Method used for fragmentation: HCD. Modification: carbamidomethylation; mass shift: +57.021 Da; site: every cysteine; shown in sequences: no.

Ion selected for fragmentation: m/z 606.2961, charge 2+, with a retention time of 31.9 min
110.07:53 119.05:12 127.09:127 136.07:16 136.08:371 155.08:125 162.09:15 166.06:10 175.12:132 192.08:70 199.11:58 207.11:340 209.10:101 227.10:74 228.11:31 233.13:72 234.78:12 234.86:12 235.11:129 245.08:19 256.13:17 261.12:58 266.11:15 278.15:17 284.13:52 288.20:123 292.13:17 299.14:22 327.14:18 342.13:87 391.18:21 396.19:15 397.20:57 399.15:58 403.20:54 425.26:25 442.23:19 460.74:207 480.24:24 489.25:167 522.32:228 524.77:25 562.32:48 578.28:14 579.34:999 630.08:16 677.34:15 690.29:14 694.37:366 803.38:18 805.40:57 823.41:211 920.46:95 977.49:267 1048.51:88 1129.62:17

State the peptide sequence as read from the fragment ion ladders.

The precursor ion (m/z 606.2961, charge 2+) has a neutral mass of 1210.578 Da.

y series (read from the C-terminus; start 19.018, water plus a proton):
y1 175.12: +156.10 = R
y2 288.20: +113.08 = L/I
y3 425.26: +137.06 = H
y4 522.32: +97.06 = P
y5 579.34: +57.02 = G
y6 694.37: +115.03 = D
y7 823.41: +129.04 = E
y8 920.46: +97.05 = P
y9 977.49: +57.03 = G
Step from the last y ion to MH+: 234.09 = a gap consistent with A + Y, or F + S, or H + P

b series, read from the N-terminus, beginning at a proton (1.007):
b2 235.11: +234.10 = a gap consistent with A + Y, or F + S, or H + P
b3 292.13: +57.02 = G

What the steps support is [234.10]GPEDGPHLR; they leave the rest open. L = Leu or Ile.

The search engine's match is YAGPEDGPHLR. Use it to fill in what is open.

234.10 = YA (calculated 234.100)
The whole peptide comes to 1210.573 Da, against 1210.578 measured.

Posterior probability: 99%
Fragment ions:
- Imm-H, 110.07
- internal GP-CO, 127.09
- Imm-Y, 136.08
- internal GP, 155.08
- y1, 175.12
- internal PE-CO, 199.11
- a2, 207.11
- internal PE, 227.10
- b2, 235.11
- internal ED, 245.08
- internal GPE-H2O, 266.11
- internal GPE, 284.13
- y2, 288.20
- b3, 292.13
- internal PED, 342.13
- internal GPED, 399.15
- y7-H2O²⁺, 403.20
- y3, 425.26
- y8²⁺, 460.74
- y9-H2O²⁺, 480.24
- y9²⁺, 489.25
- y4, 522.32
- y10²⁺, 524.77
- y5-NH3, 562.32
- y5, 579.34
- y6-NH3, 677.34
- y6, 694.37
- y7-H2O, 805.40
- y7, 823.41
- y8, 920.46
- y9, 977.49